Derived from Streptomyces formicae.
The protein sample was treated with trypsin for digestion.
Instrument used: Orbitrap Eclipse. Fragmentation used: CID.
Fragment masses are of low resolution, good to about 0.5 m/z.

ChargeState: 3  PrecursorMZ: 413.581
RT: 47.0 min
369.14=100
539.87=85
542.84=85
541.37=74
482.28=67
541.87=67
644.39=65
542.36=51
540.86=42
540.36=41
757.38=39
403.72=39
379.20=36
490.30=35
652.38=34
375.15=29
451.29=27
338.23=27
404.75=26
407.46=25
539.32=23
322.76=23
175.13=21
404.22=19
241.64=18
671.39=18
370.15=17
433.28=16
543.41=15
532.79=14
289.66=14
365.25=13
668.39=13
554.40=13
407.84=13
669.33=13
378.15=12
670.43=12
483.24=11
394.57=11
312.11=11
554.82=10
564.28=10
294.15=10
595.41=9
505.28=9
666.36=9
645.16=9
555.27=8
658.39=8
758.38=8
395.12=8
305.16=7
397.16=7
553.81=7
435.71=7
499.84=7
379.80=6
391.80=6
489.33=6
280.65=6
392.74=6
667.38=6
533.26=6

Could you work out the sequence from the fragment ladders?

Neutral mass 1237.721 Da (precursor m/z 413.581, 3+).

For the y series, read from the C-terminus and start from water plus a proton (19.018):
y1 175.13: +156.11 = R
y2 312.11: +136.98 = H
y3 369.14: +57.03 = G
y4 482.28: +113.14 = L/I
y5 595.41: +113.13 = L/I
y6 652.38: +56.97 = G
What is left from the last y ion to MH+: 586.35 = a gap, left open

b ladder as read from the N-terminus, with a proton (1.007) as the base:
b1 433.28: +432.27 = Q with the terminal +304.21
b2 490.30: +57.02 = G
b4 644.39: +154.09 = a gap that could be G + P
b5 757.38: +112.99 = L/I

The complement of y 652.38 lies 97.06 from b 490.30: P

Answer: the peptide is [TMTpro]-QGPGLLGHR, with calculated mass 1237.722 Da. These steps cannot tell L from I.

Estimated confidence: 99%
Fragment matches:
y1	175.13
y4++	241.64
y2-H2O or b3++	294.15
y2	312.11
b4++	322.76
y3	369.14
y3 M+1	370.15
y7++	375.15
b5++	379.20
y8++	403.72
prec-H2O+++	407.84
b1	433.28
b6++	435.71
y4	482.28
y4 M+1	483.24
b2	490.30
b8++	532.79
y5	595.41
b4	644.39
y6	652.38
b5	757.38
b5 M+1	758.38